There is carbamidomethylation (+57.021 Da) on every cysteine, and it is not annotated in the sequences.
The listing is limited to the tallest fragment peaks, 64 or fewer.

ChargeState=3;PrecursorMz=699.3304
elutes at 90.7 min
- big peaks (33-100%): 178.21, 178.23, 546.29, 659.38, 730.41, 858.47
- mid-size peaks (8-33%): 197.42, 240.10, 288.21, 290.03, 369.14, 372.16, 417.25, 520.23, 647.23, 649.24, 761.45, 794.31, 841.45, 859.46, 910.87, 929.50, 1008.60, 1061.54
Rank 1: [Gln->pyro-Glu]-QQEYDFK[GG]MAQALEELR [99%]
Formula: C91H138N24O31S; Theoretical neutral mass: 2094.9681 Da; Precursor mass error: +0.6 ppm; Share of listed intensity explained: 51%; Bonds covered: 11 of 15; Taxon: Homo sapiens
What each peak is: 288.21 [y(2)]; 417.25 [y(3)]; 546.29 [y(4)]; 659.38 [y(5)]; 730.41 [y(6)]; 858.47 [y(7)]; 929.50 [y(8)]; 240.10 [b(2)]; 369.14 [b(3)]; 647.23 [b(5)]; 794.31 [b(6)]; 841.45 [y(7)-NH3]

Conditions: The sample was taken from Homo sapiens. Sample conditions: strain: HEK293T; material: cells; genotype: mysterin wild type overexpression; extract: K-ε-GG ubiquitin remnant peptide enrichment. Proteolytic enzyme: trypsin. Fragmentation by HCD; spectra measured on Orbitrap Fusion Lumos.